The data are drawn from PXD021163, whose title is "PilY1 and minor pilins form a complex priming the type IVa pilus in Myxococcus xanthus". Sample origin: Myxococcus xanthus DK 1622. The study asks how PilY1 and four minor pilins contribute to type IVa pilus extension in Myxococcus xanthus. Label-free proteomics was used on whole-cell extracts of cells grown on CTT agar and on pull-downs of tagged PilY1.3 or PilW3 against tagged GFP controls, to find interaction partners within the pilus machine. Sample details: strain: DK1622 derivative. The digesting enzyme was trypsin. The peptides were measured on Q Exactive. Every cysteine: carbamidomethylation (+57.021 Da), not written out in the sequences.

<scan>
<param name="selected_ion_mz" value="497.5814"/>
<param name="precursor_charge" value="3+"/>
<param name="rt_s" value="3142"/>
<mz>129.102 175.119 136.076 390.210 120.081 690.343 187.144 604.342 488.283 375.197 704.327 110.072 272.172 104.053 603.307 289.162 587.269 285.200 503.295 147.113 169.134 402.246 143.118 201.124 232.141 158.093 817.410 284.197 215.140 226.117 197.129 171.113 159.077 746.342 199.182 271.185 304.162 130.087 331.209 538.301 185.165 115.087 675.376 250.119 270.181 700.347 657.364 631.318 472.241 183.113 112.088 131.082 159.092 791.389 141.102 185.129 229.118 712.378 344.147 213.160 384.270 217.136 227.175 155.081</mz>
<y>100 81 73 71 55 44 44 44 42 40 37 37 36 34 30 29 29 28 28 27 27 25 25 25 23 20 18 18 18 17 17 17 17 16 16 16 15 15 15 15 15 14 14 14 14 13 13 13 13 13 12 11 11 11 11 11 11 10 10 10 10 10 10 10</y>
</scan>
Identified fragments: immonium R-NH3 at 112.088, y1-NH3 at 158.093, y1 at 175.119, b2-H2O at 226.117, y2 at 304.162, internal LDD at 344.147, y3 at 375.197, b4 at 472.241, y4 at 488.283, b5 at 587.269, y5 at 603.307, y6 at 690.343, b6 at 700.347, y7 at 791.389
Best candidate: DKLDDLTSDLAER
Probability correct: 99%
Modifications: none | Formula: C61H103N17O26 | Intensity explained: 24% | Backbone bonds with an ion: 9 of 12 | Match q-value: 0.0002 | Protein match: Chaperone protein DnaK (MXAN_3016, Q1D7Z8) | Residues: 303-315 | Species: Myxococcus xanthus | Measured neutral mass: 1489.722 Da